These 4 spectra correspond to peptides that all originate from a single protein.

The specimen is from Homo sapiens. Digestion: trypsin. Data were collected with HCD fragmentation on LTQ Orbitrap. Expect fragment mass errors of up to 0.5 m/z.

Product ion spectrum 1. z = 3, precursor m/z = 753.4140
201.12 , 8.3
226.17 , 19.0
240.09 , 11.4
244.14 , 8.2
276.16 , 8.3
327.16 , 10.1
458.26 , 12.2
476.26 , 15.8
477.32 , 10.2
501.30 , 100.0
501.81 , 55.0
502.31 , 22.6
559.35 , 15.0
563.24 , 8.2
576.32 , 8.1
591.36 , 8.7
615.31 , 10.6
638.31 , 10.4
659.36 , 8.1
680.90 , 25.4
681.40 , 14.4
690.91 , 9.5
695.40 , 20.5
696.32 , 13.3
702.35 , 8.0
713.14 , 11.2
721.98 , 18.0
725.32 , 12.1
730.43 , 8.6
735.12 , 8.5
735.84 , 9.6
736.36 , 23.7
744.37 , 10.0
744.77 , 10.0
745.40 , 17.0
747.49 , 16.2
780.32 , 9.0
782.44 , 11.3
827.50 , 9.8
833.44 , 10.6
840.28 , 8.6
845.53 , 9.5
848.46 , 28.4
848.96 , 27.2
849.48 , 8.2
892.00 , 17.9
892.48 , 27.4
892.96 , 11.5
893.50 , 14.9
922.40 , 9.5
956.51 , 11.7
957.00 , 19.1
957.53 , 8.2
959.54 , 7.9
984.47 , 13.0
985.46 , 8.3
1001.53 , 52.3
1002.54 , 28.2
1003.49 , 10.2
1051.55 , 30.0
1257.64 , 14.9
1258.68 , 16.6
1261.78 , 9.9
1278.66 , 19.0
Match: AFKESPKQILDPAASVTGSRR [99%]
Fragment matches: b2-H2O = 201.12 | b4-H2O or y4-NH3 = 458.26 | b4 = 476.26 | y10++ = 501.30 | b5 = 563.24 | y5 = 576.32 | y12++ = 615.31 | y19+++ = 680.90 | y14++ = 736.36 | y7-H2O = 744.37 | y7-NH3 = 745.40 | precursor-H2O+++ = 747.49 | y8 = 833.44 | y16++ = 848.46 | y17++ = 892.00 | y18++ = 957.00 | y10 = 1001.53 | y10 isotope = 1002.54 | b11 = 1257.64

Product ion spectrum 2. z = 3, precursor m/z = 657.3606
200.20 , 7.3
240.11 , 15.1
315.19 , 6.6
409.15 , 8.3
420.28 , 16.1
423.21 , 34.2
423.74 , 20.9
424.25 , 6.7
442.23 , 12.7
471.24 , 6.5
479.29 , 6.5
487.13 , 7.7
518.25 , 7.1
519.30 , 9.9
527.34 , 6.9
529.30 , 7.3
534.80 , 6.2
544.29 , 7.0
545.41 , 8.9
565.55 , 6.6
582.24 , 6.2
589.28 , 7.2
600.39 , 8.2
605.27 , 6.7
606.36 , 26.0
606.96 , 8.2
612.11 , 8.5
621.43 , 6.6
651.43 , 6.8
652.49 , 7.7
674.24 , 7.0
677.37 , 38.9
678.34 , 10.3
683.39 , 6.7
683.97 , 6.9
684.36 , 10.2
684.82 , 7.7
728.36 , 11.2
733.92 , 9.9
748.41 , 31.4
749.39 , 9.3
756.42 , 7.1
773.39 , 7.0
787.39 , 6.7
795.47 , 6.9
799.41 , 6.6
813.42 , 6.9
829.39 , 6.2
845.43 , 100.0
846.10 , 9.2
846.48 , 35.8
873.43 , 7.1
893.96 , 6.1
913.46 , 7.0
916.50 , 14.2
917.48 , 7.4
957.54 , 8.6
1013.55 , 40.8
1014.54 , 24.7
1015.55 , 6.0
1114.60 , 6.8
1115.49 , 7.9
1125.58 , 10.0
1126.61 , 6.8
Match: ALKESAKQTPAPAASVTGSR [99%]
Fragment matches: y4 = 420.28 | y9++ = 423.21 | b4 = 442.23 | b9++ = 479.29 | y5 = 519.30 | b5 = 529.30 | b6-H2O = 582.24 | y6-NH3 = 589.28 | b6 = 600.39 | y6 = 606.36 | b12++ = 612.11 | y7 = 677.37 | y7 isotope = 678.34 | b7 = 728.36 | y8 = 748.41 | y8 isotope = 749.39 | y17++ = 829.39 | y9 = 845.43 | b18-H2O++ = 846.10 | y10 = 916.50 | y10 isotope = 917.48 | b9 = 957.54 | y11 = 1013.55 | y11 isotope = 1014.54 | y12 = 1114.60 | b11 = 1125.58 | b11 isotope = 1126.61

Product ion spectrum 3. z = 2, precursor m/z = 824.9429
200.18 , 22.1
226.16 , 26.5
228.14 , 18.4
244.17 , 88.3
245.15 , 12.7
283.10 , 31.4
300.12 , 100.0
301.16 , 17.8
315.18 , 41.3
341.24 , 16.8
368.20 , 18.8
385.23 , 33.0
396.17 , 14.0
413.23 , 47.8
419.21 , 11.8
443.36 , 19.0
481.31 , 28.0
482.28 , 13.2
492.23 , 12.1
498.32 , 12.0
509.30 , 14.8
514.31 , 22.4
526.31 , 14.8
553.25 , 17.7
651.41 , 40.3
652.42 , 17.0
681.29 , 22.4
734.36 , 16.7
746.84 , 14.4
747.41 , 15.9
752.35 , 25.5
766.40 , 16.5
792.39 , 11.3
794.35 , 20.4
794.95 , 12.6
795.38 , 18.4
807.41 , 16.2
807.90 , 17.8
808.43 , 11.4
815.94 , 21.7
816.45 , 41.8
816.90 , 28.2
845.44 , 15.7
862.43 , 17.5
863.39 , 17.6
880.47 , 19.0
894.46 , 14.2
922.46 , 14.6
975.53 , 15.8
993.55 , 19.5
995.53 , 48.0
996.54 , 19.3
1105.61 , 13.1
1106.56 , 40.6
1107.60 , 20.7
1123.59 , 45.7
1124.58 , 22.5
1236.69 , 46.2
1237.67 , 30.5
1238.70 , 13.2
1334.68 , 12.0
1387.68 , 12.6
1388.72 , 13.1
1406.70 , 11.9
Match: GQNLLQTQDHAKAPK [99%]
Fragment matches: y2-H2O = 226.16 | y2 = 244.17 | b3-NH3 = 283.10 | b3 = 300.12 | y3 = 315.18 | a4 = 385.23 | b4-NH3 = 396.17 | b4 = 413.23 | y4 = 443.36 | a5 or y9++ = 498.32 | b5-NH3 = 509.30 | y5 = 514.31 | b5 = 526.31 | y6 = 651.41 | y6 isotope = 652.42 | y7 = 766.40 | precursor-H2O++ = 815.94 | y8 = 894.46 | y9 = 995.53 | y9 isotope = 996.54 | y10-H2O = 1105.61 | y10-NH3 = 1106.56 | y10-NH3 isotope = 1107.60 | y10 = 1123.59 | y10 isotope = 1124.58 | y11 = 1236.69 | y11 isotope = 1237.67 | b12 = 1334.68 | b13-H2O = 1387.68 | b13-NH3 = 1388.72

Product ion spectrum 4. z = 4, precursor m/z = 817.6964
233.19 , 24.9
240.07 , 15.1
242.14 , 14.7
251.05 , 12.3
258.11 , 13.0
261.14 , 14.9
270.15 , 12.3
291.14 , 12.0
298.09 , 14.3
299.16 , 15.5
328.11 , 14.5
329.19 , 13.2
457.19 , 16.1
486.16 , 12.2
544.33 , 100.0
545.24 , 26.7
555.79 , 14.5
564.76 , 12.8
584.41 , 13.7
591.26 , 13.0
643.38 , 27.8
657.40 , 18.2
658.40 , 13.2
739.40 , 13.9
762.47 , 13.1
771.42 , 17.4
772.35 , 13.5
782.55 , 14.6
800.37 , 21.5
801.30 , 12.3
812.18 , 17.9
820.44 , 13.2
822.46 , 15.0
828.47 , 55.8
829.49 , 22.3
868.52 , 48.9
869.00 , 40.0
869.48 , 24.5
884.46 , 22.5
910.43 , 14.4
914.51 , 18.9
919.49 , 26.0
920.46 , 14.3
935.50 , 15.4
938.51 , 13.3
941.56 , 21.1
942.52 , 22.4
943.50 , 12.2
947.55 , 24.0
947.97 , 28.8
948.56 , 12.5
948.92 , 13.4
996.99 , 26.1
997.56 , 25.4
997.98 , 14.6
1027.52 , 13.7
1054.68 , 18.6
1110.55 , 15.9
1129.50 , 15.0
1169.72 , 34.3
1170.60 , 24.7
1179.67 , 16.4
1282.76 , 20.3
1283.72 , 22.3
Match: AAVGEEKDINTFVGTPVEKLDLLGNLPGSKR [99%]
Fragment matches: b3 = 242.14 | b4 = 299.16 | y5 = 544.33 | y5 isotope = 545.24 | b11++ = 564.76 | y6 = 657.40 | y7 = 771.42 | b8 = 800.37 | b8 isotope = 801.30 | y8 = 828.47 | y8 isotope = 829.49 | y16++ = 868.52 | y17++ = 919.49 | y9 = 941.56 | y18++ or y26+++ = 947.55 | y19++ = 996.99 | b10 = 1027.52 | y10 = 1054.68 | b11-H2O = 1110.55 | y11 = 1169.72 | y11 isotope = 1170.60 | y12 = 1282.76

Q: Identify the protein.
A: Proliferation marker protein Ki-67 (MKI67, P46013).